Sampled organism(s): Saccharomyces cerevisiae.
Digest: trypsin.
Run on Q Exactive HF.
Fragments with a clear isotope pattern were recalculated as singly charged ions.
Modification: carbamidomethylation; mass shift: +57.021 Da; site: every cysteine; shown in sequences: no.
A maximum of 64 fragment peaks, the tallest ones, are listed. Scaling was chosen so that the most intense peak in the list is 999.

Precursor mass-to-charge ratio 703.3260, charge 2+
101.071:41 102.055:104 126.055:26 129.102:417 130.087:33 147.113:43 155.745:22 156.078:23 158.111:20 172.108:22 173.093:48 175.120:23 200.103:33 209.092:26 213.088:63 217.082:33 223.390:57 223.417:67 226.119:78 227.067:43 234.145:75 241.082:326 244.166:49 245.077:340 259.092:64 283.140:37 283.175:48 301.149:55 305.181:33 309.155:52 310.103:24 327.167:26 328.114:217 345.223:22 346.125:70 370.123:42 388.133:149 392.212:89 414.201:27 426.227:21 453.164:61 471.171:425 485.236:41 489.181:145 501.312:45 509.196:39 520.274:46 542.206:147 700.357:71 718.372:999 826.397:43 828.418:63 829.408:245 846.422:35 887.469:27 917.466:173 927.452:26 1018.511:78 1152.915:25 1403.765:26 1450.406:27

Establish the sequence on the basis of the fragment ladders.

Since the precursor at m/z 703.3260 has charge 2+, its neutral mass is 1404.637 Da.

Reading from the C-terminal end, the y series starts at water plus a proton (19.018):
y1 147.113: +128.095 = K
y2 234.145: +87.032 = S
y3 305.181: +71.036 = A
y4 392.212: +87.031 = S
y5 520.274: +128.062 = Q
y7 718.372: +198.098 = a gap (could be P + T, in either order)
y8 846.422: +128.050 = Q
y9 917.466: +71.044 = A
y10 1018.511: +101.045 = T
The gap from the last y ion to the whole peptide (MH+) is 387.13, which corresponds to residues left unassigned

Stepping through the b ions from the N-terminus, beginning from a proton (1.007):
b2 259.092: +258.085 = maybe E + E
b3 388.133: +129.041 = E
b4 489.181: +101.048 = T

Result: (258.085 Da)ETAQ(198.098 Da)QSASK, incomplete where a mass is shown.

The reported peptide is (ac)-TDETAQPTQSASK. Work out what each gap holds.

258.085 Da is (ac)-TD, whose residues add up to 258.085.
198.098 Da is PT, whose residues add up to 198.100.
Whole peptide: calculated 1404.637 Da, measured 1404.637.

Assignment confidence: 99%
Labelled peaks: imm Q at 101.071 | imm E at 102.055 | y1-18 at 129.102 | y1-17 at 130.087 | y1 at 147.113 | int. AQ-28 at 172.108 | int. TA at 173.093 | int. AQ at 200.103 | int. DE-28 at 217.082 | int. QP at 226.119 | int. DE-18 at 227.067 | y2 at 234.145 | b2-18 at 241.082 | int. DE at 245.077 | b2 at 259.092 | int. TAQ-18 at 283.140 | int. TAQ at 301.149 | y3 at 305.181 | int. QPT-18 at 309.155 | int. QPT at 327.167 | int. DET-18 at 328.114 | int. DET at 346.125 | b3-18 at 370.123 | b3 at 388.133 | y4 at 392.212 | b4-18 at 471.171 | int. PTQSA at 485.236 | b4 at 489.181 | y5 at 520.274 | b5-18 at 542.206 | y7-18 at 700.357 | y7 at 718.372 | y8-18 at 828.418 | y8-17 at 829.408 | y8 at 846.422 | y9 at 917.466 | y10 at 1018.511